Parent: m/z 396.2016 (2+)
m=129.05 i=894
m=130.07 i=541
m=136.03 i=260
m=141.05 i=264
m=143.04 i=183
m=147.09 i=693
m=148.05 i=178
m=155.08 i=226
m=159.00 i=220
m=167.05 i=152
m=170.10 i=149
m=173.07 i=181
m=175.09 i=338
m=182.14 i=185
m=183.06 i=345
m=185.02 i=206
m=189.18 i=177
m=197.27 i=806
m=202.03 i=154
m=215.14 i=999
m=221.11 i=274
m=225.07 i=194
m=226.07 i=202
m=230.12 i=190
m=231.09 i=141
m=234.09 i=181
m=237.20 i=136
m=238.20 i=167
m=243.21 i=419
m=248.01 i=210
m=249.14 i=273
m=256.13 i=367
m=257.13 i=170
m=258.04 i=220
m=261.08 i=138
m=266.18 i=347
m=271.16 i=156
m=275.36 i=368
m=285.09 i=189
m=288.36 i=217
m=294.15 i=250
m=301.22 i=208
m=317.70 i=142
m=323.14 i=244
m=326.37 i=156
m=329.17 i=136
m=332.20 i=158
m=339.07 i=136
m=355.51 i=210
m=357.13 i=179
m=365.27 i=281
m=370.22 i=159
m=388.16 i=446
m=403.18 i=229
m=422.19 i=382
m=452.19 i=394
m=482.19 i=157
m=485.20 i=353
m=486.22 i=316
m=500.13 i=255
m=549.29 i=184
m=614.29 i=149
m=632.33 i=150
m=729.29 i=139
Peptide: ELPSAM(+15.99)K, confident
Matched intensity: 30% | Protein match: Annexin A2 (Anxa2, Q07936) | Measured neutral mass: 790.389 Da | Stretches of unproven order: E1-L2
Fragment assignments:
- 215.14: a2
- 129.05: y1-H2O
- 147.09: y1
- 388.16: p-NH3(2+)
- 243.21: b2
- 452.19: y4
- 275.36: y5(2+)
- 365.27: y3
- 294.15: y2
- 225.07: b2-H2O
- 549.29: y5

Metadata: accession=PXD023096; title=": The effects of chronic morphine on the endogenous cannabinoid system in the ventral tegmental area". Organism: Rattus norvegicus. The peptides were measured on Orbitrap Fusion Lumos. The fragment scans are low resolution (about ±0.5 m/z).